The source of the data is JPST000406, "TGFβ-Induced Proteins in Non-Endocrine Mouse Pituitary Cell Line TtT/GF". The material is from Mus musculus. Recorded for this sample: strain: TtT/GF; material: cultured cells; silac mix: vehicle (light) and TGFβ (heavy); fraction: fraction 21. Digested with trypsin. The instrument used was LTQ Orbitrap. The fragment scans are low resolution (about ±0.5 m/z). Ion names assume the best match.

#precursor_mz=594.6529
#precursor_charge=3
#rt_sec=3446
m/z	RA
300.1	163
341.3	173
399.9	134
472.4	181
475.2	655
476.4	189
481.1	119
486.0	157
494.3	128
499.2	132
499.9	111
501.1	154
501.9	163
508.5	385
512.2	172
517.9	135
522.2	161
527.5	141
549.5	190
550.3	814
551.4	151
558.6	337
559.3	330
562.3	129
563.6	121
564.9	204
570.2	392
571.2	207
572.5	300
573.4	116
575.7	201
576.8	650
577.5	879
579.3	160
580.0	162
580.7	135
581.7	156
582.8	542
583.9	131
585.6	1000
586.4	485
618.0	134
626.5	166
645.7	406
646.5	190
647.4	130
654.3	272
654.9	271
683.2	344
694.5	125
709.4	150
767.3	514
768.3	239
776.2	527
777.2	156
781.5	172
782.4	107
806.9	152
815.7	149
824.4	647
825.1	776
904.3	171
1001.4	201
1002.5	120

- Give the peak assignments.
  - y4, 475.2
- y6, 767.3
- y7, 904.3
- y8, 1001.4
- y9^2+, 582.8
- y10^2+, 626.5
- y11^2+, 683.2
- y12^2+, 776.2
- y13^2+, 824.4
- y13^3+, 550.3
- b6, 781.5
- b8^2+, 508.5
- b10^2+, 654.3
- y4 isotope, 476.4
- y6 isotope, 768.3
- b6 isotope, 782.4
- y8 isotope, 1002.5

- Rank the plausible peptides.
  K[+6.0201]PWLSYPHYEPPQK[+6.0201]
Estimated confidence: 99%

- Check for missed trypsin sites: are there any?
  Missed cleavages: none.